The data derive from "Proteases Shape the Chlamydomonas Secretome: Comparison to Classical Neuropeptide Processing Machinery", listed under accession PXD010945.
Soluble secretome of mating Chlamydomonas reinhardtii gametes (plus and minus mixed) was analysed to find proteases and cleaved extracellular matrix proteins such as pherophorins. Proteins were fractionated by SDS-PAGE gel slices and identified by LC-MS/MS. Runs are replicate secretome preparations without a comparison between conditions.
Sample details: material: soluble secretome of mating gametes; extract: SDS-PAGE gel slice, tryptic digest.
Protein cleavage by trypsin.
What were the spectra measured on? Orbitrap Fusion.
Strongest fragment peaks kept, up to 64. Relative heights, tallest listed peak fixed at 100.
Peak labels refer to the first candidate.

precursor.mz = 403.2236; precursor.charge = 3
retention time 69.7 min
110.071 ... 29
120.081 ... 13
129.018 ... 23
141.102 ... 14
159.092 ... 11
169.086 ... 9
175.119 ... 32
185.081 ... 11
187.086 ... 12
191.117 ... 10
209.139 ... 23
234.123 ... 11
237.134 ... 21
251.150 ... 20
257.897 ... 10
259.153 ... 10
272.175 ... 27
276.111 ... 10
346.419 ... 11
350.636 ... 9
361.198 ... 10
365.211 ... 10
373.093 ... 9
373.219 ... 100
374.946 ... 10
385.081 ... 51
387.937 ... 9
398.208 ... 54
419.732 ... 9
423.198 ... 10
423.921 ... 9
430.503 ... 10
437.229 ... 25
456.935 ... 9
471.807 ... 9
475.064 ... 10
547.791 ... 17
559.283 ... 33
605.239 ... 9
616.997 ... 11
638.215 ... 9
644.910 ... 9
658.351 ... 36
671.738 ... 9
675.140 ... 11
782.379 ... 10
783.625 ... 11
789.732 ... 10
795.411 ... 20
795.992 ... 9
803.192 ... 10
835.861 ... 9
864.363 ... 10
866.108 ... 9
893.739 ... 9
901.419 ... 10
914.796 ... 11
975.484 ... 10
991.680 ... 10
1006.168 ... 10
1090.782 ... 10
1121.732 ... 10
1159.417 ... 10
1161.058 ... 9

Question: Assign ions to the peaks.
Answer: 175.119 -> y1+ +R | 373.219 -> y3+ +PT | 559.283 -> y5+ +AD | 658.351 -> y6+ +V | 795.411 -> y7+ +H | 398.208 -> y7++ | 547.791 -> y9++ +WI | 272.175 -> a2+ | 423.198 -> internal-HVAD | 437.229 -> internal-WIH | 110.071 -> imm H | 159.092 -> imm W

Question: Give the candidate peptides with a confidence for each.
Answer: IWIHVADPTR (prob. 99%)